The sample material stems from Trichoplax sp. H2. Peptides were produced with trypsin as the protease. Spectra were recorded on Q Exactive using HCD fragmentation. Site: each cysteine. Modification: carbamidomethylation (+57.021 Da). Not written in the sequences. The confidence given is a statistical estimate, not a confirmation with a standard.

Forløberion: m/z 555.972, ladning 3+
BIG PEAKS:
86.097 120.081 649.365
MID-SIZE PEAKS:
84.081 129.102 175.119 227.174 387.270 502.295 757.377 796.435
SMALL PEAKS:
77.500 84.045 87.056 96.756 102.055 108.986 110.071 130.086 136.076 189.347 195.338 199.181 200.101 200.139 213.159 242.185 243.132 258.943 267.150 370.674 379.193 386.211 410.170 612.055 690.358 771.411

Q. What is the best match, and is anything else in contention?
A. AKTNVNEIFFDLVR
Estimated probability: 99%

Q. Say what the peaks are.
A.
175.119,y1
387.270,y3
502.295,y4
649.365,y5
796.435,y6
200.139,b2
757.377,b7
379.193,b7^2+
213.159,internal-LV
243.132,internal-EI
410.170,internal-FFD
84.045,immonium E-H2O
84.081,immonium K-NH3
86.097,immonium L/I
87.056,immonium N
102.055,immonium E
120.081,immonium F

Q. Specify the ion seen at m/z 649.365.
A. m/z 649.365, ion y5, the last 5 residues (FDLVR), charge 1+.

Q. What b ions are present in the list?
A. b2 and b7.

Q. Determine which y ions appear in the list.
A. y1, y3, y4, y5 and y6.